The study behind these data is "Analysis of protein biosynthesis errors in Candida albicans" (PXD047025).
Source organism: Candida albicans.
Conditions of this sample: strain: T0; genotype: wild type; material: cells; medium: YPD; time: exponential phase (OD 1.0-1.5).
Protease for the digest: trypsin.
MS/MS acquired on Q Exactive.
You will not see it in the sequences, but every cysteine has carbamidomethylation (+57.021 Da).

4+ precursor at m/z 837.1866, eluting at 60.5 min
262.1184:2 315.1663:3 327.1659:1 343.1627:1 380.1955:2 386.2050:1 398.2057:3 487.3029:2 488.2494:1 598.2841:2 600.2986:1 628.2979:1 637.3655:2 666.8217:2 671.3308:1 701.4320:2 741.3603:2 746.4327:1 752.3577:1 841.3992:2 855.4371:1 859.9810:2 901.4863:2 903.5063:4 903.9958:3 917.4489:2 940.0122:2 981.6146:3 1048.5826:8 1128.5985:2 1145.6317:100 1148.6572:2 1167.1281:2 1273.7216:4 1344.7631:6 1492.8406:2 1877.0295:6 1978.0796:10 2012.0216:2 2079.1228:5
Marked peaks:
y4: 487.30
y6 +TL: 701.43
y9 +PSY: 1048.58
y10 +P: 1145.63
y11 +K: 1273.72
y11++: 637.37
y12 +A: 1344.76
y15++ +LNF: 859.98
y16++ +S: 903.51
y17 +A: 1877.03
y18 +T: 1978.08
y19 +T: 2079.12
b4: 315.17
y10-NH3: 1128.60
b5-H2O: 398.21
b7-H2O: 600.30
b8-H2O: 671.33
internal NF: 262.12
internal ASLN: 386.21
Sequence: AAATTTTASTTSTTTTASLNFAKPPSYTLAQLR
Reliability: 90%
Modifications: none; Molecular formula: C144H237N39O52; Error: +2.2 ppm; Cleavages seen: 12 of 32; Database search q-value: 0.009; Protein match: Large ribosomal subunit protein uL4m (YML6, A0A1D8PQQ9)